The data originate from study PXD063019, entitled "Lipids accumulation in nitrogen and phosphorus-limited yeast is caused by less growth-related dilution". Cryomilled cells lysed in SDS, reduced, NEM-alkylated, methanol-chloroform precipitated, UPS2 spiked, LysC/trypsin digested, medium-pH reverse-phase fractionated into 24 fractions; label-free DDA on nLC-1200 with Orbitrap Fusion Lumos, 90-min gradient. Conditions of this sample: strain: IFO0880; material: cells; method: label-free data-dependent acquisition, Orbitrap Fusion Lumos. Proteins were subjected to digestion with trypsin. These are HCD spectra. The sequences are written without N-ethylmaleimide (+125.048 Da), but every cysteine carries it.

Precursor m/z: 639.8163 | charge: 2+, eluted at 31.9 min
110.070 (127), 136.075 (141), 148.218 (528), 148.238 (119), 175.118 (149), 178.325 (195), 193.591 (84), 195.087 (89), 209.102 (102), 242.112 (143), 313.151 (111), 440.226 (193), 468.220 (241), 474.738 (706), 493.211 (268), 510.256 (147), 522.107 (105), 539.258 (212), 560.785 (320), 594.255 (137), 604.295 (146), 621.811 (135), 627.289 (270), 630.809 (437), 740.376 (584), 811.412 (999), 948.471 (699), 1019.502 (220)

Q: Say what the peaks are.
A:
175.118 y(1)
627.289 y(5)
740.376 y(6)
811.412 y(7)
948.471 y(8)
474.738 y(8)^2+
1019.502 y(9)
510.256 y(9)^2+
560.785 y(10)^2+
604.295 y(11)^2+
468.220 b(5)
539.258 b(6)
242.112 b(3)-H2O
313.151 b(4)-H2O
440.226 a(5)
630.809 precursor-H2O^2+
209.102 internal-AH
110.070 immonium H
136.075 immonium Y

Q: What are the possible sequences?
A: ASTAHALTMGYR (prob. 99%)

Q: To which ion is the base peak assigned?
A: The ion y(7) gives the peak at m/z 811.412; it corresponds to the last 7 residues (ALTMGYR), charge 1+.